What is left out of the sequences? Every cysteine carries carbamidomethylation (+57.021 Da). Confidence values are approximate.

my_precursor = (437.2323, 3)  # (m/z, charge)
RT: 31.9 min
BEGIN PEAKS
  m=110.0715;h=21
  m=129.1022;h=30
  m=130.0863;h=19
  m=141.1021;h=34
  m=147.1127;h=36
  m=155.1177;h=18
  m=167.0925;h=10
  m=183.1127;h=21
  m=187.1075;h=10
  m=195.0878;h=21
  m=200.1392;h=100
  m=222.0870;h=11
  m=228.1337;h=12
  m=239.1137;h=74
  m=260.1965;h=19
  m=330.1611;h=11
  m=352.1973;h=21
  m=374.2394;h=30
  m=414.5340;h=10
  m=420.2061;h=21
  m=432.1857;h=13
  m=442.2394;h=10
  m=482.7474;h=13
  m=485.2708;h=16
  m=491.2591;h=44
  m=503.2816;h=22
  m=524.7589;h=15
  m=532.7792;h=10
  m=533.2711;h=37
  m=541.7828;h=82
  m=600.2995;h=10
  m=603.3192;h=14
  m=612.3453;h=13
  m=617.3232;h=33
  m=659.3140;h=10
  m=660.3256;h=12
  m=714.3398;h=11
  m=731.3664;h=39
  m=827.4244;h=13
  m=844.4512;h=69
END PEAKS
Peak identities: y1+ (147.1127); y2+ (260.1965); y3+ (374.2394); y4+ (503.2816); y5+ (617.3232); y6+ (731.3664); y7+ (844.4512); y8++ (491.2591); y9++ (541.7828); b2+ (228.1337); y1-H2O+ (129.1022); y1-NH3+ (130.0863); y4-H2O+ (485.2708); y5-NH3+ (600.2995); y6-NH3+ (714.3398); y7-NH3+ (827.4244); y8-NH3++ (482.7474); y9-H2O++ (532.7792); y9-NH3++ (533.2711); a2+ (200.1392); int(TH) (239.1137); int(ITH) (352.1973); imm(H) (110.0715)
Possible sequences: {"NITHLNNENLK": 0.99}
Modifications: none
Chemical formula: C55H92N18O19
Calculated monoisotopic mass: 1308.6786 Da
Bonds covered: 9 of 10
Protein's organism: Homo sapiens
Residues whose order the peaks leave open: N1-I2

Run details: Taxonomy: Homo sapiens. Precursor fragmentation: HCD.